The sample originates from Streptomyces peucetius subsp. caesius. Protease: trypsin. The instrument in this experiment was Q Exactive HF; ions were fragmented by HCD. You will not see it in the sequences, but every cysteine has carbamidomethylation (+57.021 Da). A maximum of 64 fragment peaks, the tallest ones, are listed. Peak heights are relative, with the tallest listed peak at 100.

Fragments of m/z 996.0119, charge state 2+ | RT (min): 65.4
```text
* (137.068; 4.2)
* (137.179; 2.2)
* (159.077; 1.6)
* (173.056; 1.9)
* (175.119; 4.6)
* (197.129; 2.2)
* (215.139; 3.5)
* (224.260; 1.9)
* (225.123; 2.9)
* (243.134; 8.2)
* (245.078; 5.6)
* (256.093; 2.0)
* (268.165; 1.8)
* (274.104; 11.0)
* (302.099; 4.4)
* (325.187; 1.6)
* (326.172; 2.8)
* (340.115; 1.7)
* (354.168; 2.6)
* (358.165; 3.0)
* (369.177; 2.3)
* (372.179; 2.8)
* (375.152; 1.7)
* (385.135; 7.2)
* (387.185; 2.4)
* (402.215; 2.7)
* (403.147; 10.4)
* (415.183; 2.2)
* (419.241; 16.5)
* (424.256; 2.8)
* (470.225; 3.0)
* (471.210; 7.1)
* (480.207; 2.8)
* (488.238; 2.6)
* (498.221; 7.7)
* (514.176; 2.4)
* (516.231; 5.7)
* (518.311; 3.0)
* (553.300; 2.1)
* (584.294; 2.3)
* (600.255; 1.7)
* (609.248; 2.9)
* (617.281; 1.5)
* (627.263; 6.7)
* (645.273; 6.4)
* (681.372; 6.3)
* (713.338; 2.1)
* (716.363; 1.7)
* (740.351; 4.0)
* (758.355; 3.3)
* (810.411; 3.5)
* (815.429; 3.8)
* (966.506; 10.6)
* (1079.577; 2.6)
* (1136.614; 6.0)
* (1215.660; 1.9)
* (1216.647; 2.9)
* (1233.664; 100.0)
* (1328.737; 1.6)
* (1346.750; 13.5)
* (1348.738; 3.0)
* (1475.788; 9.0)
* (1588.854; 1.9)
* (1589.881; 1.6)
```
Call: TGDELELPGLGVEYVPFR (confidence 99%)
Mods: none
Formula: C91H139N21O29
Calculated monoisotopic mass: 1990.0048 Da
Bond coverage: 13 of 17
Order taken from the database: T1-G2, G9-L10, G11-V12, P16-F17
Peak identities: 175.12 (y1) | 419.24 (y3) | 518.31 (y4) | 681.37 (y5) | 810.41 (y6) | 966.51 (y8) | 1136.61 (y10) | 1233.66 (y11) | 1346.75 (y12) | 1475.79 (y13) | 159.08 (b2) | 274.10 (b3) | 403.15 (b4) | 516.23 (b5) | 645.27 (b6) | 758.36 (b7) | 402.22 (y3-NH3) | 1215.66 (y11-H2O) | 1216.65 (y11-NH3) | 1328.74 (y12-H2O) | 256.09 (b3-H2O) | 385.14 (b4-H2O) | 498.22 (b5-H2O) | 627.26 (b6-H2O) | 740.35 (b7-H2O) | 375.15 (a4) | 488.24 (a5) | 617.28 (a6) | 173.06 (GD internal) | 197.13 (VP internal) | 215.14 (EL-CO internal) | 225.12 (EL-H2O internal) | 243.13 (EL internal) | 245.08 (DE internal) | 268.17 (LPG internal) | 302.10 (GDE internal) | 325.19 (PGLG internal) | 354.17 (ELE-H2O internal) | 372.18 (ELE internal) | 415.18 (GDEL internal) | 424.26 (PGLGV internal) | 553.30 (PGLGVE internal)